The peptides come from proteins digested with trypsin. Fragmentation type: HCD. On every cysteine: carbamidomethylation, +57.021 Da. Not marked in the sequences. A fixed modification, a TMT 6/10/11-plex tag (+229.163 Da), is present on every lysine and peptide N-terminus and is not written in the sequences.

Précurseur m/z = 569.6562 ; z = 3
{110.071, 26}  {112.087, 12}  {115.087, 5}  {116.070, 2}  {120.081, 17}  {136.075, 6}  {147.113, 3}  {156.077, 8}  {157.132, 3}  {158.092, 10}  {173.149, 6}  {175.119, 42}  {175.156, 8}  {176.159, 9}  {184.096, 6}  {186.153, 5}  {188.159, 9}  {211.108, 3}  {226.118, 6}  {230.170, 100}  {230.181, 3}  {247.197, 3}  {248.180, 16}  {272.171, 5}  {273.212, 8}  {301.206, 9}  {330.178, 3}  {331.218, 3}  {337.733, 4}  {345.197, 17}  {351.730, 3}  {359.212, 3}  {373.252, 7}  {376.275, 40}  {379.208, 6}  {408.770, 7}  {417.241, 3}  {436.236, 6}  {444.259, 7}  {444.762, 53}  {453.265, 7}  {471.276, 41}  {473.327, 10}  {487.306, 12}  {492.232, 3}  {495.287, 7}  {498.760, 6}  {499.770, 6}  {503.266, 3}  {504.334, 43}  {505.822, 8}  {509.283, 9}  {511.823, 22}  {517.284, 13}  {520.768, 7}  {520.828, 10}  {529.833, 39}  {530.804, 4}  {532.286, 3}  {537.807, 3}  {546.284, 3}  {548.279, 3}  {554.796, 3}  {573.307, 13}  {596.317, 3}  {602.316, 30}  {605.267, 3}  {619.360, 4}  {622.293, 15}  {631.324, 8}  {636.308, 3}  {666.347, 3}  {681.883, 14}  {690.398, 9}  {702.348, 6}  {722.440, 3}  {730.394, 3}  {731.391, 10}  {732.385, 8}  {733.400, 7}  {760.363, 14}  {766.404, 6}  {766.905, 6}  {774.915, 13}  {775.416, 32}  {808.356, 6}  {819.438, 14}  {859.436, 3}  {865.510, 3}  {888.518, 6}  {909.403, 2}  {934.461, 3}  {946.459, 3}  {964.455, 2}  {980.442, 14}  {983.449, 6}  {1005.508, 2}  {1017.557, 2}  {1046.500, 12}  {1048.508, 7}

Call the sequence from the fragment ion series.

At charge 3+, a precursor m/z of 569.6562 gives a neutral mass of 1705.947 Da.

y ions: C-terminus first, starting mass water plus a proton (19.018):
y1 376.275: +357.257 = K(+229.16)
y2 504.334: +128.059 = Q
y3 619.360: +115.026 = D
y4 690.398: +71.038 = A
y5 819.438: +129.040 = E
y6 934.461: +115.023 = D
y7 1005.508: +71.047 = A
Delta mass, final y ion to intact peptide (MH+): 701.45 = perhaps D + K(+229.16), after taking off the terminal +229.16 (order unknown)

Reading the b ions from the N-terminus, with a proton (1.007) as the start:
b1 345.197: +344.190 = D with the terminal +229.16
b 888.518: +543.321 = perhaps K(+229.16) + W (order unknown)
b 1017.557: +129.039 = E

Joining the ladders at b 345.197 and y 1005.508: 357.26 = K(+229.16)

The spectrum matches DKADEADQK, whose calculated mass is 1705.946 Da.

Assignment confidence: 0.99
Fragment annotation:
230.170  intact tag
345.197  b1
351.730  b2++
376.275  y1
444.762  b4++
487.306  y2-NH3
504.334  y2
509.283  b5++
602.316  b7++
619.360  y3
666.347  b8++
681.883  y8++
690.398  y4
819.438  y5
888.518  b4
934.461  y6
1005.508  y7
1017.557  b5
Further peaks fit a co-eluting peptide: TADNEFGR, 2+, precursor 569.79. Ions: y1 175.119, y3 379.208, b3 517.284, y5 622.293, b4 631.324, b5 760.363, y7 808.356, b7 964.455